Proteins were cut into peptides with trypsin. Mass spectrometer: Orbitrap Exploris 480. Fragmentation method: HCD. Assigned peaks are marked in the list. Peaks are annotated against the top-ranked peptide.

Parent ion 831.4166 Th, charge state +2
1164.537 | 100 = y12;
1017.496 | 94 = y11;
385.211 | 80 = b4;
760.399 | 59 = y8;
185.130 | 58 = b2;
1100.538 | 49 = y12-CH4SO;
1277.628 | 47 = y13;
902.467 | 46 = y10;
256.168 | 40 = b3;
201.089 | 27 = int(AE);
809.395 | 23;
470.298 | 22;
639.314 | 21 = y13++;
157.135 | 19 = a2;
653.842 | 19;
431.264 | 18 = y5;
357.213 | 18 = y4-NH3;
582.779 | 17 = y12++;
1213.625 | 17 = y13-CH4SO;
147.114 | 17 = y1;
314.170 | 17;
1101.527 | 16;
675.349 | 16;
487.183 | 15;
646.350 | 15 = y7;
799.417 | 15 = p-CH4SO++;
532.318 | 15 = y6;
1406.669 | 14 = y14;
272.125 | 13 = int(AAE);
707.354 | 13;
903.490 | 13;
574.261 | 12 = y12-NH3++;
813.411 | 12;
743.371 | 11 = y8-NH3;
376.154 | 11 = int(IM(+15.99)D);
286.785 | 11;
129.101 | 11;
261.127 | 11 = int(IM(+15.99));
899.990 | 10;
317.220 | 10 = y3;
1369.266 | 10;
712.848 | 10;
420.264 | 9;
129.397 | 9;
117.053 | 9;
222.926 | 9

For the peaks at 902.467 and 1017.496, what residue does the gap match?
Here the gap is 115.029, a match for aspartate (D) with its residue mass of 115.027.

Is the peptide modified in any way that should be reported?
Yep: oxidation on M6.

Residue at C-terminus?
Lysine, i.e. K.

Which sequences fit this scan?
LAAEIM(+15.99)DAANNTGGAVK (99%)

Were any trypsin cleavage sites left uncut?
No missed cleavages.

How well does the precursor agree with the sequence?
Using the theoretical m/z of 831.4118, one obtains an error of +5.8 ppm.

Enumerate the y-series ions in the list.
y1, y3, y5, y6, y7, y8, y10, y11, y12, y13 and y14.